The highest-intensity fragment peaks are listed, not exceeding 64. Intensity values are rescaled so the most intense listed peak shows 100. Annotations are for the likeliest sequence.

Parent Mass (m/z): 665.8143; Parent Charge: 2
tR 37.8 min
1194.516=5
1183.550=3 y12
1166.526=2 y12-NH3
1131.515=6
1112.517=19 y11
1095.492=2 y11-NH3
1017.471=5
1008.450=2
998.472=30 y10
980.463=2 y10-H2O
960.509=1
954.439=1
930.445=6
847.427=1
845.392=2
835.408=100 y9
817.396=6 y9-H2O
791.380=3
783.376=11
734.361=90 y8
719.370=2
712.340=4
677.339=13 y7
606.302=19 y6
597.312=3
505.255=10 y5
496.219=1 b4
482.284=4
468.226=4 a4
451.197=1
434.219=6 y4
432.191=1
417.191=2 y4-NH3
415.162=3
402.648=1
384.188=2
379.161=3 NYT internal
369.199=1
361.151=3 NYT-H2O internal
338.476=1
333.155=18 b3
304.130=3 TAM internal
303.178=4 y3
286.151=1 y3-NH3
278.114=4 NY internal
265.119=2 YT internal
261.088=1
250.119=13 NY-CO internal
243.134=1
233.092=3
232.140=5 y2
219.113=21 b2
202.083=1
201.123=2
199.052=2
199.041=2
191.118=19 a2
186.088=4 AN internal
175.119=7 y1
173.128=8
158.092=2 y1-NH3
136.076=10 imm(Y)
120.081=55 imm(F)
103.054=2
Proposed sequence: FANYTGATAMAGR
Probability correct: 0.99
Modifications: none
Chemical formula: C57H87N17O18S
Calculated monoisotopic mass: 1329.6136 Da
Error: +0.4 ppm
Matched intensity: 85%
Source protein: Small ribosomal subunit protein uS2 (A0A3Q0KTS6)
Location: 90-102
Measured neutral mass: 1329.614 Da
Order not shown by the fragments: none

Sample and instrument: This sample is of Schistosoma mansoni origin. Recorded for this sample: material: esophageal fragment; time: adult, 45 days after mouse infection. Proteolysis: trypsin.